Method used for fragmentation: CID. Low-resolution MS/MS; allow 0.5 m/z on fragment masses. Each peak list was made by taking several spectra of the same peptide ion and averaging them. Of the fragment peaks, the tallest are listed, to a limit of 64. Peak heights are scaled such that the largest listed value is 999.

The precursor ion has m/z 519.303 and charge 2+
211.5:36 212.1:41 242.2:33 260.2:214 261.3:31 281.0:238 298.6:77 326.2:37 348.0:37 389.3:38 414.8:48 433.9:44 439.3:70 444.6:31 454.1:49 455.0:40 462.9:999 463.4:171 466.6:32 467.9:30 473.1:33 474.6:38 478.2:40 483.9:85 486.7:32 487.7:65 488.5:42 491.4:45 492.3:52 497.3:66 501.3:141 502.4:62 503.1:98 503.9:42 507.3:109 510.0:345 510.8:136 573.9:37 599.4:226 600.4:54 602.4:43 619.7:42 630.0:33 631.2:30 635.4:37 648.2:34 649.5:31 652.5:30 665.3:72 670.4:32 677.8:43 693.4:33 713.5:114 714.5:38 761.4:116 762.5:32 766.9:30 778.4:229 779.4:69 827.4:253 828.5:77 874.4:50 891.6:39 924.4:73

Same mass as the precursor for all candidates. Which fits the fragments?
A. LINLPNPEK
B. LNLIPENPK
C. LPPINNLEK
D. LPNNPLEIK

Answer: D
Matched b and y ions by option: 7 for A, 5 for B, 9 for C and 13 for D.

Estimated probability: 99%
Annotation:
  462.9 y8++
  510.0 precursor-H2O++
  827.4 y7+
  778.4 b7+
  599.4 y5+
  260.2 y2+
  761.4 b7-NH3+
  713.5 y6+
  828.5 y7+ M+1
  439.3 b4+
  779.4 b7+ M+1
  600.4 y5+ M+1
  874.4 b8-NH3+
  891.6 b8+
  389.3 y3+
  714.5 y6+ M+1
  242.2 y2-H2O+
  762.5 b7-NH3+ M+1
  649.5 b6+